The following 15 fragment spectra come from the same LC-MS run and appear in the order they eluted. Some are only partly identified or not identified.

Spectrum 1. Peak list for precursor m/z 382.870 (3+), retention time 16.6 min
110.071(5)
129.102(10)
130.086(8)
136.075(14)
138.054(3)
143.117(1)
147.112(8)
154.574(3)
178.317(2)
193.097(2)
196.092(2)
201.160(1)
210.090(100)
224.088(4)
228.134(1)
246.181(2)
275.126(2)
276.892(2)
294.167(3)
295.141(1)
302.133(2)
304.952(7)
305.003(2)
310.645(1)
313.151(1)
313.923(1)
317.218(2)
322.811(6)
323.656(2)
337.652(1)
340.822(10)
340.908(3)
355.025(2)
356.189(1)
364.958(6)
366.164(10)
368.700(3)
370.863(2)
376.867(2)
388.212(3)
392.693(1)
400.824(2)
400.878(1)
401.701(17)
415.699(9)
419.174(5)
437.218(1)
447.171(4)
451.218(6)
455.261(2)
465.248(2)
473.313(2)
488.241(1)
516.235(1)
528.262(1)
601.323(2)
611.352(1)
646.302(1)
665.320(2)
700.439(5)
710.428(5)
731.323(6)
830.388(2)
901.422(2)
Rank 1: RHEVGAGVAVK + an aluminium ion in place of three protons (+23.958 Da) (site open)
ID confidence: 0.90
Explained peaks: 366.164 b7++, 129.102 y1-H2O, 415.699 b8++, 147.112 y1, 130.086 y1-NH3, 731.323 b7, 451.218 b9++, 110.071 imm(H), 700.439 y8, 419.174 a3, 447.171 b3, 224.088 b3++, 294.167 b2, 302.133 b5++, 246.181 y2, 830.388 b8, 317.218 y3, 901.422 b9, 376.867 precursor-H2O+++, 473.313 y5, 337.652 b6++, 228.134 internal-VGA

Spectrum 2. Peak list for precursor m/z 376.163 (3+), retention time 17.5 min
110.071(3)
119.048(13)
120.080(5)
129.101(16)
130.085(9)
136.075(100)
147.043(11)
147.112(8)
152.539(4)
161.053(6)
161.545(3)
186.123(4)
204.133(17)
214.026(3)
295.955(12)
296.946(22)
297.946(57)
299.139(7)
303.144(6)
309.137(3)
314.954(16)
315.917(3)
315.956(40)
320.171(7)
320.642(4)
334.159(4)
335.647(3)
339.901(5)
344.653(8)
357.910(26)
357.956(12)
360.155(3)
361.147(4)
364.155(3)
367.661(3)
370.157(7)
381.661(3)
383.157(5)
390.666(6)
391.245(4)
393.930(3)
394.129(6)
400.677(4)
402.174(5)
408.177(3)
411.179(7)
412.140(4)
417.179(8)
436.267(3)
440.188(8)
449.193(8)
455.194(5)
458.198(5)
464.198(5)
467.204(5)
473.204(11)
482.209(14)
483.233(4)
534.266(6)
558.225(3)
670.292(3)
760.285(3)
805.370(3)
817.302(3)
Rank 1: YYRVDSDGK, carrying an aluminium ion in place of three protons (+23.958 Da) at an undetermined site
ID confidence: 0.75
Explained peaks: 136.075 imm(Y), 204.133 y2, 129.101 y1-H2O, 482.209 y8++, 473.204 y8-H2O++, 130.085 y1-NH3, 147.112 y1, 299.139 a2, 370.157 precursor-H2O+++, 361.147 b5++, 483.233 b3, 186.123 y2-H2O, 400.677 y7++, 558.225 internal-YRVD(+23.96)

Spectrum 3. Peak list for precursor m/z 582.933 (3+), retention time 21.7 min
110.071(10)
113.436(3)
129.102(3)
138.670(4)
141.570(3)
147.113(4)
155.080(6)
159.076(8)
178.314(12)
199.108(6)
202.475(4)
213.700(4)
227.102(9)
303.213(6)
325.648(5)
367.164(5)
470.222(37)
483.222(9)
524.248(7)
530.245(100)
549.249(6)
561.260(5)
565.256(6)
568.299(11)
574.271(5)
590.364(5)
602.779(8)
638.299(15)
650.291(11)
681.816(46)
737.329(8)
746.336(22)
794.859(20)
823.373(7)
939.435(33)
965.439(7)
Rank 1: TGPESAGAHPGPAC(+47.98)YRK
ID confidence: 0.80
Explained peaks: 530.245 b12++, 681.816 y13++, 470.222 y8++, 939.435 y8, 746.336 y14++, 794.859 y15++, 638.299 y12++, 110.071 imm(H), 227.102 internal-PE, 737.329 y14-H2O++, 159.076 b2, 602.779 y11++, 823.373 y16++, 549.249 y16+++, 199.108 internal-PE-CO, 155.080 internal-GP, 303.213 y2, 367.164 b4-H2O, 574.271 y10++, 147.113 y1, 129.102 y1-H2O

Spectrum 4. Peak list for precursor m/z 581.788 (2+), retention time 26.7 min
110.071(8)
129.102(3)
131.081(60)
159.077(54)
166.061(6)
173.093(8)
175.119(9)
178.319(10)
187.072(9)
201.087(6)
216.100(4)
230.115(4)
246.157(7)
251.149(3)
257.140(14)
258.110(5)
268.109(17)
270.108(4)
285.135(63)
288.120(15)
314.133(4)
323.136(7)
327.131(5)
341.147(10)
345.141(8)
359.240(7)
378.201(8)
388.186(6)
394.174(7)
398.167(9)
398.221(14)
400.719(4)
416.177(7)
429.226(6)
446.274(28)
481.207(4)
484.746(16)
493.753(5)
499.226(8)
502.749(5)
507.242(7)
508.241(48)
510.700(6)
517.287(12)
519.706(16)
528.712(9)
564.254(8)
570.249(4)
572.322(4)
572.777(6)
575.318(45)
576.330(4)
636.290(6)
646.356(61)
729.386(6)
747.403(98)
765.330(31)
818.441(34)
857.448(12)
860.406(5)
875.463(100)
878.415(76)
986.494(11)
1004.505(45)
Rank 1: SAEGATAESLAR
ID confidence: 0.99
Calculated monoisotopic mass: 1161.5626 Da; Intensity explained: 61%; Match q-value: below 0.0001; Specificity: one end was not made by the enzyme
Explained peaks: 875.463 y9, 747.403 y7, 646.356 y6, 131.081 a2, 159.077 b2, 1004.505 y10, 575.318 y5, 818.441 y8, 446.274 y4, 288.120 b3, 857.448 y9-H2O, 986.494 y10-H2O, 175.119 y1, 187.072 internal-EG, 398.167 b5-H2O, 345.141 b4, 173.093 internal-AT, 246.157 y2, 416.177 b5, 359.240 y3, 729.386 y7-H2O, 572.777 precursor-H2O++, 201.087 internal-AE, 429.226 y9-H2O++, 388.186 a5, 258.110 internal-AEG, 502.749 y10++, 327.131 b4-H2O, 493.753 y10-H2O++, 270.108 b3-H2O, 400.719 y8-H2O++, 230.115 internal-GAT, 570.249 b7-H2O

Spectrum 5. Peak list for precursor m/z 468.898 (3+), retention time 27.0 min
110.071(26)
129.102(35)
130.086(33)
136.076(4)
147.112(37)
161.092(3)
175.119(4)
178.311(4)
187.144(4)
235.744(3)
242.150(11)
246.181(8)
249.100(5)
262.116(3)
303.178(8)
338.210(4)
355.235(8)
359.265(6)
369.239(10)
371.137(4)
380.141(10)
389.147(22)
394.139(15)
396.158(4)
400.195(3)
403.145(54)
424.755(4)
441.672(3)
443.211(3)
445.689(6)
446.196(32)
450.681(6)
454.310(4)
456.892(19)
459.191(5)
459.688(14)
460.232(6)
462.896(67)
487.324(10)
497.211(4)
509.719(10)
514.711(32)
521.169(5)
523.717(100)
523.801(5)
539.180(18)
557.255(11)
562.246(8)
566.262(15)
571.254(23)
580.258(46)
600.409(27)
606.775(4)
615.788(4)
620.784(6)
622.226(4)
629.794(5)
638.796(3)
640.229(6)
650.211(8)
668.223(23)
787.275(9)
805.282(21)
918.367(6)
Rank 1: ERNDEHIQLVK with an aluminium ion in place of three protons (+23.958 Da) (unlocalised)
ID confidence: 0.90
Explained peaks: 523.717 b8++, 462.896 precursor-H2O+++, 403.145 b6++, 580.258 b9++, 147.112 y1, 129.102 y1-H2O, 130.086 y1-NH3, 514.711 b8-H2O++, 600.409 y5, 110.071 imm(H), 668.223 b5, 571.254 b9-H2O++, 805.282 b6, 539.180 b4, 394.139 b6-H2O++, 459.688 b7++, 242.150 internal-IQ, 487.324 y4, 369.239 y6++, 787.275 b6-H2O, 246.181 y2, 355.235 internal-IQL, 650.211 b5-H2O, 640.229 a5, 359.265 y3, 620.784 b10-H2O++, 918.367 b7, 450.681 b7-H2O++, 521.169 b4-H2O, 629.794 b10++, 424.755 y7-H2O++, 400.195 b3

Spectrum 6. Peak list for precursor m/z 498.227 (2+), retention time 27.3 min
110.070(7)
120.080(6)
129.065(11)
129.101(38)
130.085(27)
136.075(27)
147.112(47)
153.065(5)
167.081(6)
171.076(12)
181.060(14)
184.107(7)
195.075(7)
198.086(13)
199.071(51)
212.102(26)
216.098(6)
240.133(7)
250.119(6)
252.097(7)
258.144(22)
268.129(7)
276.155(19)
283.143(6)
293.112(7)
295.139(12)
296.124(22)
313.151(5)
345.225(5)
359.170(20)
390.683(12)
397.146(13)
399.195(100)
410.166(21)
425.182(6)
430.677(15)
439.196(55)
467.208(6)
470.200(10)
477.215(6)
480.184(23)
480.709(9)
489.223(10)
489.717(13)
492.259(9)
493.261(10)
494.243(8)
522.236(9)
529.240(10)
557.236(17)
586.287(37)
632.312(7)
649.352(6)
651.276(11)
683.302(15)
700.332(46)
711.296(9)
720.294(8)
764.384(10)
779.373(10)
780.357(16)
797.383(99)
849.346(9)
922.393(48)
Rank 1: TN(-17.03)PNFYEK
ID confidence: 0.75
Explained peaks: 399.195 y6++, 797.383 y6, 199.071 b2, 147.112 y1, 700.332 y5, 129.101 y1-H2O, 586.287 y4, 136.075 imm(Y), 130.085 y1-NH3, 212.102 internal-PN, 258.144 y2-H2O, 296.124 b3, 410.166 b4, 359.170 internal-PNF, 276.155 y2, 557.236 b5, 780.357 y6-NH3, 683.302 y5-NH3, 181.060 b2-H2O, 489.717 precursor-NH3++, 171.076 a2, 390.683 y6-NH3++, 651.276 internal-PNFYE, 779.373 y6-H2O, 489.223 precursor-H2O++, 529.240 a5, 849.346 b7, 522.236 internal-PNFY, 720.294 b6, 184.107 internal-PN-CO, 195.075 internal-N(-17.03)P, 293.112 internal-YE, 268.129 a3, 167.081 internal-N(-17.03)P-CO, 120.080 imm(F), 425.182 internal-NFY

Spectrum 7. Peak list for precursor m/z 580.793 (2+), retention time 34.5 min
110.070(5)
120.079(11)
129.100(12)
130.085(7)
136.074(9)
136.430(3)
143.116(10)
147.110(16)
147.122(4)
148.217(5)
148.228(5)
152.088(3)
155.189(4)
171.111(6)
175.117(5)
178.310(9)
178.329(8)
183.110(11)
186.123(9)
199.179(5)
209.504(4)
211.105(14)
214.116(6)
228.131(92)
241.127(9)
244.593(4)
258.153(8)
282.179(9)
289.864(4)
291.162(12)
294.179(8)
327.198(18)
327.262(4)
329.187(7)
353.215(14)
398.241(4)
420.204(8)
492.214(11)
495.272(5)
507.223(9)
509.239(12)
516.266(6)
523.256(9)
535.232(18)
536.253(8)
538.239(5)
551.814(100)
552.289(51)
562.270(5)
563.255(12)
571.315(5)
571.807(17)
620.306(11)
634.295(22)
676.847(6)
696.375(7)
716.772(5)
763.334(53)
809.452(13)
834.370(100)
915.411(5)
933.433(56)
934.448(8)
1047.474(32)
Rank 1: INVAEVDESGK
ID confidence: 0.99
Calculated monoisotopic mass: 1159.5721 Da; Intensity explained: 49%; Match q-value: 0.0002; Specificity: one end was not made by the enzyme
Explained peaks: 834.370 y8, 228.131 b2, 933.433 y9, 763.334 y7, 1047.474 y10, 634.295 y6, 327.198 b3, 535.232 y5, 147.110 y1, 211.105 b2-NH3, 129.100 y1-H2O, 291.162 y3, 186.123 y2-H2O, 420.204 y4, 130.085 y1-NH3, 398.241 b4

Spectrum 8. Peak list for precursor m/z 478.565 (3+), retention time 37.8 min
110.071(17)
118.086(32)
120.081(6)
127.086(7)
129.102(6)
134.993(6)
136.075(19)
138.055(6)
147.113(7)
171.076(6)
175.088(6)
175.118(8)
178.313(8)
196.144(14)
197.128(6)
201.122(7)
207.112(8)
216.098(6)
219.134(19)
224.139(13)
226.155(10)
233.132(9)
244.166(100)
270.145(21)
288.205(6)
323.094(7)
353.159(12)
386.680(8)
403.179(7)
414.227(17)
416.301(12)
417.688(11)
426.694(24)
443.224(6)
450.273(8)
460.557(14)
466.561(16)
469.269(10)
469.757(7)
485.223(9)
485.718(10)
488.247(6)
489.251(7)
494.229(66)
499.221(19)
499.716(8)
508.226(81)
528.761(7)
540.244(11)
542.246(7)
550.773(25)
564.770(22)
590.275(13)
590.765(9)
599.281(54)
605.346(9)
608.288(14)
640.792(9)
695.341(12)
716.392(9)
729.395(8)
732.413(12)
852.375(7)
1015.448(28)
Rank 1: TNHFGHTGYISTV
ID confidence: 0.99
Calculated monoisotopic mass: 1432.6735 Da; Intensity explained: 40%; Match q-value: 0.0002; Specificity: one end was not made by the enzyme
Explained peaks: 508.226 b9++, 599.281 b11-H2O++, 118.086 y1, 1015.448 b9, 426.694 b8++, 564.770 b10++, 219.134 y2, 136.075 imm(Y), 499.221 b9-H2O++, 110.071 imm(H), 608.288 b11++, 353.159 b3, 417.688 b8-H2O++, 499.716 b9-NH3++, 852.375 b8, 201.122 y2-H2O, 120.081 imm(F), 216.098 b2

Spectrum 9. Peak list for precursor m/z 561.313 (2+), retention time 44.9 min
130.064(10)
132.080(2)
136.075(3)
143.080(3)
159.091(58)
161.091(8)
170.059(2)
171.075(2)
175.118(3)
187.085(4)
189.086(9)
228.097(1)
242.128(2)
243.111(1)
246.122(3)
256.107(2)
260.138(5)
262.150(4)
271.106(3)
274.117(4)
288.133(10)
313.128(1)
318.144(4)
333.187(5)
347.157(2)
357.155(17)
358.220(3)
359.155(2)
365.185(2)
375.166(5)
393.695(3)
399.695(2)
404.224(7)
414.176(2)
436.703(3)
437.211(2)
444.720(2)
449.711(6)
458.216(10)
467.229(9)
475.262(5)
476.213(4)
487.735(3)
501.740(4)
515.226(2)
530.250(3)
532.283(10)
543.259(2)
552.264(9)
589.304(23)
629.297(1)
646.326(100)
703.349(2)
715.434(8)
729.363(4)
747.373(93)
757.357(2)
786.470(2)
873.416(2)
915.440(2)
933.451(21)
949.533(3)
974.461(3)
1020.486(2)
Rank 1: ATYAPIISASK
ID confidence: 0.40
Explained peaks: 715.434 y7, 318.144 b3-H2O, 949.533 y9, 136.075 imm(Y), 358.220 y7++, 786.470 y8

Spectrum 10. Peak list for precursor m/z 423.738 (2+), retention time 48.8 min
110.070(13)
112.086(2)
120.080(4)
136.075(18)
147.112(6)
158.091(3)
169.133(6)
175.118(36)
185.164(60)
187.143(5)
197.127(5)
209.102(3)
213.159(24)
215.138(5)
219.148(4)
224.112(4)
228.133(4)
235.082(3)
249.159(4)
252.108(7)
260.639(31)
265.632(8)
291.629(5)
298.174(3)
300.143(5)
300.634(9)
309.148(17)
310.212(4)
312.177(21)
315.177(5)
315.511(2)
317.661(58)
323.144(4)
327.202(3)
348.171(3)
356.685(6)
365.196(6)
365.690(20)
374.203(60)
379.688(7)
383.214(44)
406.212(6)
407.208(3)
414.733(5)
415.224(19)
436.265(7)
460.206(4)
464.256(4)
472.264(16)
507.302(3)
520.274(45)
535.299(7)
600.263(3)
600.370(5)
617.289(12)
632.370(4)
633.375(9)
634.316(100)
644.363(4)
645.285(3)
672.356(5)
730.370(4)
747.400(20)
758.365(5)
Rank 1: VLNHAHR
ID confidence: 0.99
Calculated monoisotopic mass: 845.4620 Da; Intensity explained: 79%; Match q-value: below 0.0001; Specificity: one end was not made by the enzyme
Explained peaks: 634.316 y5, 374.203 y6++, 185.164 a2, 317.661 y5++, 520.274 y4, 383.214 y3, 175.118 y1, 260.639 y4++, 213.159 b2, 312.177 y2, 747.400 y6, 365.690 y6-NH3++, 415.224 precursor-NH3++, 309.148 y5-NH3++, 110.070 imm(H), 617.289 y5-NH3, 436.265 a4, 252.108 internal-NH, 535.299 b5, 414.733 precursor-H2O++, 672.356 b6, 224.112 internal-NH-CO, 644.363 a6, 323.144 internal-NHA, 228.133 internal-LN, 464.256 b4, 730.370 y6-NH3, 460.206 internal-NHAH, 327.202 b3, 209.102 internal-HA, 158.091 y1-NH3, 507.302 a5, 112.086 imm(R-NH3)

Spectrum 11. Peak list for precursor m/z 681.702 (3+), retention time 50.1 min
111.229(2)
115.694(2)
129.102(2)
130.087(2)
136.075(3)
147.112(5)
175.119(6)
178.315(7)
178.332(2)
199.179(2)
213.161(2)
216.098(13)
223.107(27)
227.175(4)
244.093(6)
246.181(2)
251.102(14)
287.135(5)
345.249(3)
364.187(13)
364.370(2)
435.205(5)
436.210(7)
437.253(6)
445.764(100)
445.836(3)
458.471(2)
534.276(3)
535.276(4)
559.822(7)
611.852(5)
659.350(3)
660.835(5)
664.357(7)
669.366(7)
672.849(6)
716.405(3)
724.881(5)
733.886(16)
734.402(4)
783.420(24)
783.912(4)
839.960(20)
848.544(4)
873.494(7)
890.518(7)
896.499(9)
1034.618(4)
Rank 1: SYLLVEDSTGEHRPIVVK as its M+1 isotope
ID confidence: 0.99
Calculated monoisotopic mass: 2041.0844 Da; Intensity explained: 45%; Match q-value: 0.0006
Explained peaks: 223.107 a2, 783.420 y14++, 839.960 y15++, 733.886 y13++, 251.102 b2, 364.187 b3, 896.499 y16++, 669.366 y12++, 559.822 y10-NH3++, 147.112 y1, 724.881 y13-H2O++, 611.852 y11++, 848.544 y7, 227.175 internal-LL, 1034.618 y9, 136.075 imm(Y), 345.249 y3, 129.102 y1-H2O, 213.161 internal-LV, 246.181 y2, 130.087 y1-NH3, 199.179 internal-LL-CO

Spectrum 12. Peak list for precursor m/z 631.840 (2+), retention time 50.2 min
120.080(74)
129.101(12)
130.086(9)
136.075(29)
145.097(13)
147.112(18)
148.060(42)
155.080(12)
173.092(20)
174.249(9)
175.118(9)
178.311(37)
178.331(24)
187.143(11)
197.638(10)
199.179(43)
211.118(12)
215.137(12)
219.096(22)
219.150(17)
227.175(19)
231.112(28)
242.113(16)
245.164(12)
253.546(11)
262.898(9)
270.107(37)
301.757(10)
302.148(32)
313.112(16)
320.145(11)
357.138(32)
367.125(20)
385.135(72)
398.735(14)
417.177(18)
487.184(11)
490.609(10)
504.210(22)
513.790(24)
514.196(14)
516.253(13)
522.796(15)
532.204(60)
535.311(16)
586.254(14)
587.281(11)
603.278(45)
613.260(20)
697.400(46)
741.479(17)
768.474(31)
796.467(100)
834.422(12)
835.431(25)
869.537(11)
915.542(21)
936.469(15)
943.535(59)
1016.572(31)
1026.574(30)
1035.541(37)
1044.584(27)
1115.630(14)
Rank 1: ARPITTGVFTAE
ID confidence: 0.99
Calculated monoisotopic mass: 1261.6667 Da; Intensity explained: 38%; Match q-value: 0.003; Specificity: one end was not made by the enzyme
Explained peaks: 796.467 b8, 120.080 imm(F), 943.535 b9, 697.400 b7, 148.060 y1, 1035.541 y10, 768.474 a8, 1026.574 b10-H2O, 1044.584 b10, 513.790 b10-H2O++, 219.096 y2, 915.542 a9, 522.796 b10++, 1115.630 b11, 398.735 b8++, 211.118 b2-NH3, 320.145 y3

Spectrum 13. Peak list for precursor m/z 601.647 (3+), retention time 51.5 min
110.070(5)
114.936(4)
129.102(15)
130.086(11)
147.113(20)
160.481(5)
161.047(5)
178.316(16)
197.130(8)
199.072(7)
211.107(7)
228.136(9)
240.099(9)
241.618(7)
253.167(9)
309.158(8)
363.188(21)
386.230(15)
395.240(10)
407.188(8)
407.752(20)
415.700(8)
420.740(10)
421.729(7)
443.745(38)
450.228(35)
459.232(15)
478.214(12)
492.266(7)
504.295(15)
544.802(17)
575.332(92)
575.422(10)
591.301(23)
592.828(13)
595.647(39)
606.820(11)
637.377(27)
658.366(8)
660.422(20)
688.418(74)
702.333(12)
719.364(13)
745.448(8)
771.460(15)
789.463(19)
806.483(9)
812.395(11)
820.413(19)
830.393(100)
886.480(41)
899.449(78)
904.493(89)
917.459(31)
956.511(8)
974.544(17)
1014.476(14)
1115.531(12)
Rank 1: IRYAALTD(-18.01)PTQLDSEK
ID confidence: 0.80
Could also be: IRYAALT(-18.01)DPTQLDSEK (prob. 0.05)
Same sequence; the site is what is uncertain.
Explained peaks, assuming the first: 575.332 b5, 899.449 y8-H2O, 688.418 b6, 886.480 b8, 595.647 precursor-H2O+++, 443.745 b8++, 450.228 y8-H2O++, 917.459 y8, 591.301 y5, 363.188 y3, 660.422 a6, 147.113 y1, 789.463 b7, 820.413 y7, 504.295 b4, 386.230 b7-H2O++, 459.232 y8++, 129.102 y1-H2O, 771.460 b7-H2O, 1014.476 y9, 719.364 y6, 478.214 y4, 1115.531 y10, 702.333 y6-NH3, 606.820 b11++, 130.086 y1-NH3, 395.240 b7++, 253.167 b2-NH3, 199.072 internal-TD(-18.01), 492.266 b9++

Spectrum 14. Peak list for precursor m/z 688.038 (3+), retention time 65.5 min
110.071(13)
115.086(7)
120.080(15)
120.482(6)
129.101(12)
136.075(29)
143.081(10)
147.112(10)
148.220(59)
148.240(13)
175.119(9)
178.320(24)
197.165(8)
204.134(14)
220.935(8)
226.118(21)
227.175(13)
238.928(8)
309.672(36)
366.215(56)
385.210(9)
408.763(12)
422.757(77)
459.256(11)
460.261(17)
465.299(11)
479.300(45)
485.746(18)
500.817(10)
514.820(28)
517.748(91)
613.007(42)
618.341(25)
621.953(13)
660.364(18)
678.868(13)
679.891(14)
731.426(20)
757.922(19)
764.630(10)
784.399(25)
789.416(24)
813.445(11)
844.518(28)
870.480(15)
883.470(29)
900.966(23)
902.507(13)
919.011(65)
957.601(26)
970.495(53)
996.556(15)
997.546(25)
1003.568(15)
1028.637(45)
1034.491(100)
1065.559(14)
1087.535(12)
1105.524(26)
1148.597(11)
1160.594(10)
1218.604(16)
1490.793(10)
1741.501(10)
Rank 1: PQLAAHLLLAPGM(+15.99)SEALEGK
ID confidence: 0.75
Could also be: PQLAAHLLLAP(+15.99)GMSEALEGK (prob. 0.15)
Same sequence; the site is what is uncertain.
Explained peaks, assuming the first: 1034.491 y10, 517.748 y10++, 422.757 b8++, 919.011 y18++, 366.215 b7++, 970.495 y10-CH4SO, 479.300 b9++, 1028.637 b10, 613.007 y18+++, 309.672 b6++, 514.820 b10++, 844.518 b8, 957.601 b9, 1105.524 y11, 618.341 b6, 226.118 b2, 731.426 b7, 485.746 y10-CH4SO++, 1218.604 y12, 204.134 y2, 227.175 internal-LL, 110.071 imm(H), 1087.535 y11-H2O, 147.112 y1, 143.081 internal-AA, 115.086 internal-AA-CO

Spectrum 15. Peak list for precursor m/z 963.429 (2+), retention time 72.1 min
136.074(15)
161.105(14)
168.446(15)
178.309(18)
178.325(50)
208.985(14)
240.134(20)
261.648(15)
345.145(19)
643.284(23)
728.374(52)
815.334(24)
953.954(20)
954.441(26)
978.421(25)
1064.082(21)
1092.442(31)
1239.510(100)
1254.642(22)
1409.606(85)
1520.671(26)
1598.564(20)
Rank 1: VTGMQGLFNYGDC(+125.05)GPNK
ID confidence: 0.90
Calculated monoisotopic mass: 1924.8448 Da; Intensity explained: 45%; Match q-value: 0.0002; Specificity: one end was not made by the enzyme
Explained peaks: 1239.510 y10, 1409.606 y12, 1092.442 y9, 815.334 y7, 643.284 y5, 240.134 b3-H2O, 136.074 imm(Y)

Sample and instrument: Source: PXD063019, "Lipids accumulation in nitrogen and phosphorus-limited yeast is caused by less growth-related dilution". The study's record names Yarrowia lipolytica and Rhodotorula toruloides. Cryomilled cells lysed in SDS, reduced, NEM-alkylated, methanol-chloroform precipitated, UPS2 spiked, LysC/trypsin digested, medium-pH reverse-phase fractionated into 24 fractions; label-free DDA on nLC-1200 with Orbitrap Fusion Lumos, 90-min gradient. Experimental condition: strain: IFO0880; material: cells; method: label-free data-dependent acquisition, Orbitrap Fusion Lumos. The protease used was trypsin. Method used for fragmentation: HCD.